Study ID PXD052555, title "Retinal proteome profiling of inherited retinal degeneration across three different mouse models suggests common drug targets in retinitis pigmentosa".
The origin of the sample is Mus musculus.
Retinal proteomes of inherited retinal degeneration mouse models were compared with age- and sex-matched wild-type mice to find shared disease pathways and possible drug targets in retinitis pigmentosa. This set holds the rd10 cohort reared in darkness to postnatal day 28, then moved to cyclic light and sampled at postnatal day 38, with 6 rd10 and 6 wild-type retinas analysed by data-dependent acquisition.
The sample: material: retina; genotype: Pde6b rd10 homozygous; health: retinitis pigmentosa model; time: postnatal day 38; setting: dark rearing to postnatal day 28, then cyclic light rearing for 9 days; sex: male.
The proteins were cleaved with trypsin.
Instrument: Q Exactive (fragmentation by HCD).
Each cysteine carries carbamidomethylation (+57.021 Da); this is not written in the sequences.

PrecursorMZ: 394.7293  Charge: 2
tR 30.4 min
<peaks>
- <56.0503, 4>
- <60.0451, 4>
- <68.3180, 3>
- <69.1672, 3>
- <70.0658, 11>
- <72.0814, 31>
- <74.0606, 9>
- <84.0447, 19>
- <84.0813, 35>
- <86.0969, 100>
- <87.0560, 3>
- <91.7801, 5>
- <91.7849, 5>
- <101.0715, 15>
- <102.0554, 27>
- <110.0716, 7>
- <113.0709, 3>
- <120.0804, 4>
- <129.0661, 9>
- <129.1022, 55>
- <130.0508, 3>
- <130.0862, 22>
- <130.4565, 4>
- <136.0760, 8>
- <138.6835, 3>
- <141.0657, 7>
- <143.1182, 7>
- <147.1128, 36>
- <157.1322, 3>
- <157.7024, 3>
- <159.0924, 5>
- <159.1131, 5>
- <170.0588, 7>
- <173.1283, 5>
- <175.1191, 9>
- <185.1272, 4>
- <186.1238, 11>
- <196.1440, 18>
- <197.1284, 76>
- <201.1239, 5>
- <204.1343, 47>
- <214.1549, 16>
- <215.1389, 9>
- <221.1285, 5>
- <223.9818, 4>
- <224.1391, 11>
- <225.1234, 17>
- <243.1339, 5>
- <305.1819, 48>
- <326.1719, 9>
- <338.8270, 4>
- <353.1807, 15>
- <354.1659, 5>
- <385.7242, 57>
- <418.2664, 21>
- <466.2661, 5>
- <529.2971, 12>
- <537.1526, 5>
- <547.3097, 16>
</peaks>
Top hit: QLEITGK - secure, 99%
Modifications: none; Formula: C34H61N9O12; Calculated mass: 787.4440 Da; Precursor mass error: +0.1 ppm; Backbone bonds with an ion: 5 of 6; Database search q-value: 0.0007; Taxon: Mus musculus; Measured neutral mass: 787.444 Da; Residues whose order the peaks leave open: Q1-L2
Peak labels: 74.0606 imm(T), 84.0447 imm(E-18), 84.0813 imm(K-17), 86.0969 imm(L/I), 101.0715 a(1), 102.0554 imm(E), 129.1022 y(1)-18, 130.0862 y(1)-17, 147.1128 y(1), 186.1238 y(2)-18, 197.1284 int IT-18, 201.1239 y(4)-17^2, 204.1343 y(2), 214.1549 a(2), 215.1389 int IT, 224.1391 b(2)-18, 225.1234 b(2)-17, 243.1339 int LE, 305.1819 y(3), 353.1807 b(3)-18, 354.1659 b(3)-17, 385.7242 parent-18^2, 418.2664 y(4), 466.2661 b(4)-18, 529.2971 y(5)-18, 547.3097 y(5)